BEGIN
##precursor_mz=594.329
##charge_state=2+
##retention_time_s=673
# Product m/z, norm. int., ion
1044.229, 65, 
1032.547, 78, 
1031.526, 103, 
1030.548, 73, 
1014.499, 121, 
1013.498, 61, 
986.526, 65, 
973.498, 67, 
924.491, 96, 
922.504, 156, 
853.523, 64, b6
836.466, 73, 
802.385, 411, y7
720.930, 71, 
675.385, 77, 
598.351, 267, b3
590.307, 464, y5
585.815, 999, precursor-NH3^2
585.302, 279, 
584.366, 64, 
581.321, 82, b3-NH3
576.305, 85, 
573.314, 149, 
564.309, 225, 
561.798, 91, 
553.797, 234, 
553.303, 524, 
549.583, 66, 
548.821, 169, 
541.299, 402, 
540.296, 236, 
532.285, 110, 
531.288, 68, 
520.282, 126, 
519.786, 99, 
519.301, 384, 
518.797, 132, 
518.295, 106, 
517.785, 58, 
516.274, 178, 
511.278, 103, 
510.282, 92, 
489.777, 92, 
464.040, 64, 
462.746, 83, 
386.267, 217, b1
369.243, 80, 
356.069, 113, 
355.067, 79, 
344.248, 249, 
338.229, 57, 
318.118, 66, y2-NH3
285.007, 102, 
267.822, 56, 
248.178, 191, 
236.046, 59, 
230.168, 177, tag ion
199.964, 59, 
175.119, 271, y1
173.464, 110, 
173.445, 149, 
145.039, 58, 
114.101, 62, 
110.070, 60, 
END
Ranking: {"[+229.1629]-RPDGVVC[+57.0215]R": "moderate"}

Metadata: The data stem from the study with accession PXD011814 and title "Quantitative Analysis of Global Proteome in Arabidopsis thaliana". Sample origin: Arabidopsis thaliana. Liquid nitrogen grinding, urea lysis, TCA precipitation, trypsin digestion, TMT 6-plex labelling, high pH RP-HPLC into 18 fractions, nanoLC-MS/MS on Q Exactive with EASY-nLC 1000. Recorded for this sample: material: seedling. For digestion, trypsin was used. The spectra come from Q Exactive, and fragmentation was by HCD.